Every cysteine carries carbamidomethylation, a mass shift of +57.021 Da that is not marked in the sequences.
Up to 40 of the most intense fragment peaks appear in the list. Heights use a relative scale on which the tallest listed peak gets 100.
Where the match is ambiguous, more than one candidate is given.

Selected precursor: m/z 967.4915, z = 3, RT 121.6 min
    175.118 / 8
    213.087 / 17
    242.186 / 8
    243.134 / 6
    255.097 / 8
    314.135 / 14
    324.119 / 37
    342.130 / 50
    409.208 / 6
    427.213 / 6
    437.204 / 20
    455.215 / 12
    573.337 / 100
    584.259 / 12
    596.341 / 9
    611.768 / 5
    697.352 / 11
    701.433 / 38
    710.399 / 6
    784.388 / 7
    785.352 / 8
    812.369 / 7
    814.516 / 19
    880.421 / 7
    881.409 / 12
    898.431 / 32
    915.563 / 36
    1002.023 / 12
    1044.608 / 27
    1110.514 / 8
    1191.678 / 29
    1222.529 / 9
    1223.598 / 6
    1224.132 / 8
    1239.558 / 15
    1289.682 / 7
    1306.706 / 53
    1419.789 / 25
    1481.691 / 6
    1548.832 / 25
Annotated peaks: 175.118 (y1 +R); 573.337 (y5); 701.433 (y6 +K); 814.516 (y7 +L); 915.563 (y8 +T); 1044.608 (y9 +E); 1191.678 (y10 +F); 596.341 (y10++); 1306.706 (y11 +D); 1419.789 (y12 +I); 710.399 (y12++); 1548.832 (y13 +E); 1002.023 (y17++); 255.097 (b2 +[Formyl]-EP); 342.130 (b3 +S); 455.215 (b4 +L); 697.352 (b6 +KN); 784.388 (b7 +S); 898.431 (b8 +N); 1110.514 (b10 +PD); 1239.558 (b11 +E); 1481.691 (b13 +IE); 1289.682 (y11-NH3); 324.119 (b3-H2O); 437.204 (b4-H2O); 880.421 (b8-H2O); 881.409 (b8-NH3); 1222.529 (b11-NH3); 611.768 (b11-NH3++); 314.135 (a3); 213.087 (internal PD); 242.186 (internal LK); 243.134 (internal EI); 584.259 (internal PDEIE)
Top candidate: [Formyl]-EPSLKNSNPDEIEIDFETLKPSTLR (confidence 0.90)
Modified residues: formylation on the N-terminus | Calculated mass: 2899.4451 Da | Backbone bonds with an ion: 18 of 24 | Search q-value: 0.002 | Protein match: Bromodomain-containing protein 4 (BRD4, O60885) | Order not fixed by the main ion series: E1-P2, K5-N6, P9-D10, P21-L24

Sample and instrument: The sample material stems from Homo sapiens. Conditions of this sample: strain: HEK293T; material: Myc-BRD4 immunoprecipitate gel band; genotype: overexpression of Myc-BRD4. Protease used: trypsin. Instrument used: Orbitrap Fusion Lumos. Fragmentation used: HCD.